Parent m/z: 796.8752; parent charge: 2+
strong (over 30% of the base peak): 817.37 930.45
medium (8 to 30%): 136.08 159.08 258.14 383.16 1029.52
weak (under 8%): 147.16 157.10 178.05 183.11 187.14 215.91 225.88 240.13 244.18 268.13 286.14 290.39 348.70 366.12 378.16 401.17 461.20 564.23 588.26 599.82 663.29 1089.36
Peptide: [+57.0215]-EVDYVIPANDDASK (confidence 20%) / E[+57.0215]VDYVIPANDDASK (confidence 20%)
The site of the modification is ambiguous.
Fragment ions, assuming the first: 817.37 [y8+], 930.45 [y9+ +I], 1029.52 [y10+ +V], 286.14 [b2+ +[+57.0215]-EV], 401.17 [b3+ +D], 564.23 [b4+ +Y], 663.29 [b5+ +V], 268.13 [b2-H2O+], 383.16 [b3-H2O+], 159.08 [a1+], 258.14 [a2+], 378.16 [int VDY], 136.08 [immonium Y]

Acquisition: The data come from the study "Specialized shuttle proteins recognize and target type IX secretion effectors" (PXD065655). The specimen is from Flavobacterium johnsoniae. Sample details: strain: CJ1827 (streptomycin-resistant derivative of ATCC 17061); material: cell lysate; medium: Casitone Yeast Extract (CYE); extract: anti-GFP co-immunoprecipitation after DSSO cross-linking. The protease used was trypsin. The measurements were made on Q Exactive Plus. Note that fragments of known charge are reported as if singly charged.